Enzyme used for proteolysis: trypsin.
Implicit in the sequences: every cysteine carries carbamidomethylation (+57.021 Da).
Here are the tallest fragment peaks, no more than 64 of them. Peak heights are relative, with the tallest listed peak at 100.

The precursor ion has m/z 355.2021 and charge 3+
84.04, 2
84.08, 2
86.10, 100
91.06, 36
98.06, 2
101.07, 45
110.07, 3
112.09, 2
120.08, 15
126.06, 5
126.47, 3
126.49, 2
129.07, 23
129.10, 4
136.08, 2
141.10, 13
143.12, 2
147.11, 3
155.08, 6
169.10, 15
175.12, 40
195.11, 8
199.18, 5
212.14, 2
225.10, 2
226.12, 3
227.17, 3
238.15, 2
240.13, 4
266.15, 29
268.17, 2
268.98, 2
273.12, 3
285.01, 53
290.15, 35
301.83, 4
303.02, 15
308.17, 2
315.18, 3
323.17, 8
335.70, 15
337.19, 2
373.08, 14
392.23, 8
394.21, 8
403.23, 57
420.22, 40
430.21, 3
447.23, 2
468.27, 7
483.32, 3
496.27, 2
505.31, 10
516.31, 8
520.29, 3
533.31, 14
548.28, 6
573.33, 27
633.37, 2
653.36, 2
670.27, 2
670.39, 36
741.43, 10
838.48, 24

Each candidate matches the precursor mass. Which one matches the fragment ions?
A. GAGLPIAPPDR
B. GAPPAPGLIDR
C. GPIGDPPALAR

B. Count the b and y ions that match: 4 for A, 15 for B and 3 for C.

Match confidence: 0.99
Explained peaks: y1 175.12, y2 290.15, y3 403.23, y4 516.31, y5 573.33, y6 670.39, y6(2+) 335.70, y7 741.43, y8 838.48, y9(2+) 468.27, b2 129.07, b3 226.12, b4 323.17, b5 394.21, b7 548.28, y2-NH3 273.12, y6-NH3 653.36, a2 101.07, a7 520.29, int(AP-CO) 141.10, int(PG) 155.08, int(AP) 169.10, int(PP) 195.11, int(LI-CO) 199.18, int(LI) 227.17, int(APP) 266.15, int(PGL) 268.17, int(APPA) 337.19, int(PPAPG) 420.22, int(PPAPGL) 533.31, immonium L/I 86.10, immonium R-NH3 112.09